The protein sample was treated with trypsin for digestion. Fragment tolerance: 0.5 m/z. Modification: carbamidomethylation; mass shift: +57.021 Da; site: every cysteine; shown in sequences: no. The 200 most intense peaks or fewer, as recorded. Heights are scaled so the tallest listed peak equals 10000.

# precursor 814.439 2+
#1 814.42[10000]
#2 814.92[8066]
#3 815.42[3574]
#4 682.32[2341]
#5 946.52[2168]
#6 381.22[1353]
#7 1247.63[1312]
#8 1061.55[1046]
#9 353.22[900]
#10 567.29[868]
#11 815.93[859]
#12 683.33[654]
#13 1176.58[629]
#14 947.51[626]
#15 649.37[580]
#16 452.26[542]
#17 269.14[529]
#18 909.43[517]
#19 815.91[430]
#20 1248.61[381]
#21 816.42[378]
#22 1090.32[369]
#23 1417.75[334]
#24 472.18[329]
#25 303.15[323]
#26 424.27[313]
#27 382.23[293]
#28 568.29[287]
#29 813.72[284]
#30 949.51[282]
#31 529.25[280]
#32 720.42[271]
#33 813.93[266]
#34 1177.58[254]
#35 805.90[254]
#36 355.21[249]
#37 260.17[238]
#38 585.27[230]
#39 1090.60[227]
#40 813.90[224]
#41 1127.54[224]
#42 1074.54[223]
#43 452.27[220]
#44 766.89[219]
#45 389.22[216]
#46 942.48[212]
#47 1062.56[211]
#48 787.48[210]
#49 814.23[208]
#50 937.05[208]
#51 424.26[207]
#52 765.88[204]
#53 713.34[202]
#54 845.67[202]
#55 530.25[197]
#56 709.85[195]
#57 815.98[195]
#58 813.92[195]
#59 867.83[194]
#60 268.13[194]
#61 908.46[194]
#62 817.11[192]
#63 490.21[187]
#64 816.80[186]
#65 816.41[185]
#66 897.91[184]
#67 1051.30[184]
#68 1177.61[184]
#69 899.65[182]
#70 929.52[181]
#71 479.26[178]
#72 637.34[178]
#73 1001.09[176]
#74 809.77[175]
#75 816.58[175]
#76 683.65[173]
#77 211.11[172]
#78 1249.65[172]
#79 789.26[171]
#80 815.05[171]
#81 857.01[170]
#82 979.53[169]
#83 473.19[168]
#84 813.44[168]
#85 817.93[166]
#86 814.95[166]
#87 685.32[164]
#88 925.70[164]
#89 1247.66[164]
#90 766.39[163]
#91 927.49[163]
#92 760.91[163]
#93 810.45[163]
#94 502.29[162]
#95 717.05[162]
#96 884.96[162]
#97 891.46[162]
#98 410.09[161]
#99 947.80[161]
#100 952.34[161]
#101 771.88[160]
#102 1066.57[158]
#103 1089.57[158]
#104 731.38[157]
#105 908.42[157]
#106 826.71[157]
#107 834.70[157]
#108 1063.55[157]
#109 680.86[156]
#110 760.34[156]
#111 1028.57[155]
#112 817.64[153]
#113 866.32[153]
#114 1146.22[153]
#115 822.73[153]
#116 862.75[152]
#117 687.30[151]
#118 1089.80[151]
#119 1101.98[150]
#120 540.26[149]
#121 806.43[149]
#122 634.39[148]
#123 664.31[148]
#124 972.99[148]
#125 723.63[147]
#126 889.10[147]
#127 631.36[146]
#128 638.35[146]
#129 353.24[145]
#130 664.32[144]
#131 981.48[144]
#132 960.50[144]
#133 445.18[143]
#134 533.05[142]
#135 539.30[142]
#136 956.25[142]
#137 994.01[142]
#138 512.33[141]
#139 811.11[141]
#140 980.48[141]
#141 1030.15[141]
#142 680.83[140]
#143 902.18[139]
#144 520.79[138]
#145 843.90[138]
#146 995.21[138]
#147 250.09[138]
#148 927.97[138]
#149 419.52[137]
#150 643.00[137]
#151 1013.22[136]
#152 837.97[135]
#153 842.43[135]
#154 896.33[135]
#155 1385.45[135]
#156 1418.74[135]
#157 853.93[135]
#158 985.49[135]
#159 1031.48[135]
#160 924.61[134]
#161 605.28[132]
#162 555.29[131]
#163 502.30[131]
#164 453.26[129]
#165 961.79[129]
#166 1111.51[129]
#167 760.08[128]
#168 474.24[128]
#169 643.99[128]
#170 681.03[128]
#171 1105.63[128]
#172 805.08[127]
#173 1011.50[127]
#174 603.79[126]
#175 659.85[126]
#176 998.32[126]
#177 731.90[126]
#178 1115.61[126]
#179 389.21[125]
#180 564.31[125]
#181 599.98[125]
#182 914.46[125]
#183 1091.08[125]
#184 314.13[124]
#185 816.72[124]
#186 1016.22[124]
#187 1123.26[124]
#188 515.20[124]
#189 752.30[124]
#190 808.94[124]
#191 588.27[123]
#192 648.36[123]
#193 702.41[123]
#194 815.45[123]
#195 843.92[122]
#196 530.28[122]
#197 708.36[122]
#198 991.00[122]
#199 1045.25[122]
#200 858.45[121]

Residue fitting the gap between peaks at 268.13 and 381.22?
Measured gap 113.09 versus residue mass 113.08: a match to leucine or isoleucine (L/I).

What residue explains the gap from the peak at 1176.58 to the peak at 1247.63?
The step is 71.05; alanine (A) has residue mass 71.04 and matches it.

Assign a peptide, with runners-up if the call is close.
1. PLGLADDPEAFLELK	0.99

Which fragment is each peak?
211.11 (b2), 250.09 (b3-H2O), 260.17 (y2), 268.13 (b3), 353.22 (a4), 381.22 (b4), 382.23 (b4 13C), 389.22 (y3), 424.27 (a5), 452.26 (b5), 502.29 (y4), 539.30 (a6), 567.29 (b6), 568.29 (b6 13C), 631.36 (y5-H2O), 649.37 (y5), 664.31 (b7-H2O), 682.32 (b7), 683.33 (b7 13C), 702.41 (y6-H2O), 720.42 (y6), 765.88 (y14++), 908.46 (b9), 929.52 (y8-NH3), 946.52 (y8), 947.51 (y8 13C), 979.53 (b10), 1061.55 (y9), 1062.56 (y9 13C), 1176.58 (y10), 1177.58 (y10 13C), 1247.63 (y11), 1417.75 (y13), 1418.74 (y13 13C)

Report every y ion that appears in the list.
y2, y3, y4, y5, y6, y8, y9, y10, y11, y13 and y14.

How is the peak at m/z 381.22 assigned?
The signal at m/z 381.22 corresponds to b4, namely the first 4 residues (PLGL), charge 1+.